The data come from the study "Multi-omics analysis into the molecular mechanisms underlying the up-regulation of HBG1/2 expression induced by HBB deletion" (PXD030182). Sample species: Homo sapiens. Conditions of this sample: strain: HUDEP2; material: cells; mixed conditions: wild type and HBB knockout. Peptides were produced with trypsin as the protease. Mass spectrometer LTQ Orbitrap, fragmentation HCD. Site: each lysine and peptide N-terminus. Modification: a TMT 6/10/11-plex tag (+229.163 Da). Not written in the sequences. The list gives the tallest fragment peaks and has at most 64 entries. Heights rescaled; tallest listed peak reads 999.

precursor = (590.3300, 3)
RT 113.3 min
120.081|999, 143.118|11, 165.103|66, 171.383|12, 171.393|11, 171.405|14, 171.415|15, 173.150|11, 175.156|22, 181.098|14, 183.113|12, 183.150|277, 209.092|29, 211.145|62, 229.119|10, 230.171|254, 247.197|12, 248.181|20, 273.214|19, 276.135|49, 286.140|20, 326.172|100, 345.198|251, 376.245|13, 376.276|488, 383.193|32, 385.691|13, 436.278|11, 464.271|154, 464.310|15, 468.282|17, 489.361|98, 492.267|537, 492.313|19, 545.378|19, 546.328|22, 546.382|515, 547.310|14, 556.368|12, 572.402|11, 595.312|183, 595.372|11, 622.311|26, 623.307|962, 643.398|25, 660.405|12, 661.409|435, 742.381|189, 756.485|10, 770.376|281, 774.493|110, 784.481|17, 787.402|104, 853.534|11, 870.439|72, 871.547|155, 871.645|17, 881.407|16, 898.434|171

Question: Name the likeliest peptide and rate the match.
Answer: DFMFQPLDGLK - 99%

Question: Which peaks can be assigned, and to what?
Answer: 376.276 y1; 489.361 y2; 546.382 y3; 661.409 y4; 774.493 y5; 871.547 y6; 436.278 y6 2+; 345.198 b1; 492.267 b2; 623.307 b3; 770.376 b4; 898.434 b5; 643.398 y4-H2O; 756.485 y5-H2O; 853.534 y6-H2O; 881.407 b5-NH3; 464.271 a2; 595.312 a3; 742.381 a4; 870.439 a5; 183.150 internal-PL-CO; 211.145 internal-PL; 229.119 internal-LD; 276.135 internal-FQ; 286.140 internal-LDG; 326.172 internal-PLD; 383.193 internal-PLDG; 120.081 F immonium; 230.171 whole tag

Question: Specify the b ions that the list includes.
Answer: b1, b2, b3, b4 and b5.